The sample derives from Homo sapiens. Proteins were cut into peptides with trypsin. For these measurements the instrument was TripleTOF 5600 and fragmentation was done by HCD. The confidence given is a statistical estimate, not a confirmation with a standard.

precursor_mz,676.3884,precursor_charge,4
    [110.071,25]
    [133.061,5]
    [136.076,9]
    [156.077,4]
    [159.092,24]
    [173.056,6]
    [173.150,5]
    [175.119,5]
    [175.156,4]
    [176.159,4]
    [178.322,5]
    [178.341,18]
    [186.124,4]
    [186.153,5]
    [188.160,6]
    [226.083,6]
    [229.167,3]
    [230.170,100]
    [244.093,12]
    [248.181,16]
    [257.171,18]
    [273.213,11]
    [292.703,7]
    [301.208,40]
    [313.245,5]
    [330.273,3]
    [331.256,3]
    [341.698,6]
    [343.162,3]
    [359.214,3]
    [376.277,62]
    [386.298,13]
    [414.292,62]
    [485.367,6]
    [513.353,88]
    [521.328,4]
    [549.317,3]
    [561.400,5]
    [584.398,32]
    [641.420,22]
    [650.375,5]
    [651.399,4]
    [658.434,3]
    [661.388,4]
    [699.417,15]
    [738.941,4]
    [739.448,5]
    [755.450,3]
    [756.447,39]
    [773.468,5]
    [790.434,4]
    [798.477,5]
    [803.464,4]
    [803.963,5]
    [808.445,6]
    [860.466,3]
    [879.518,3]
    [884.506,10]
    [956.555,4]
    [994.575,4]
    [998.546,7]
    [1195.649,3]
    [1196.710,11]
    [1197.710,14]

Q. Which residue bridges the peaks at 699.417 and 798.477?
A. Spacing 99.060 -> valine (V), residue mass 99.068.

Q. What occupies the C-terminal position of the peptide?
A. K, that is, lysine.

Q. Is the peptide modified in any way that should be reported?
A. Yes, it is modified: a TMT 6/10/11-plex tag on the N-terminus, a TMT 6/10/11-plex tag on K12 and a TMT 6/10/11-plex tag on K18.

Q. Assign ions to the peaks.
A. 376.277 is y1, 257.171 is y2^2+, 699.417 is y3, 798.477 is y4, 956.555 is y6, 738.941 is y8^2+, 803.464 is y9^2+, 301.208 is b1, 414.292 is b2, 584.398 is b4, 641.420 is b5, 756.447 is b6, 884.506 is b7, 998.546 is b8, 341.698 is y3-17^2+, 273.213 is a1, 386.298 is a2, 485.367 is a3, 173.056 is GD internal, 244.093 is DQ internal, 343.162 is NVE internal, 521.328 is YK[TMT6plex] internal, 650.375 is EYK[TMT6plex] internal, 110.071 is immonium H, 136.076 is immonium Y, 159.092 is immonium W, 230.170 is tag ion, 739.448 is y8^2+ iso1, 803.963 is y9^2+ iso1

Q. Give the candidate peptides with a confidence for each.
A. [TMT6plex]-AIVAGDQNVEYK[TMT6plex]GTVWHK[TMT6plex] (confidence 99%)

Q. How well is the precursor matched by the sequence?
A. By calculation the m/z is 676.3863, which means an error of +3.1 ppm.

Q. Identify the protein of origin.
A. Four and a half LIM domains protein 1 (FHL1, Q13642), residues 107 to 124.

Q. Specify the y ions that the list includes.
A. y1, y2, y3, y4, y6, y8 and y9.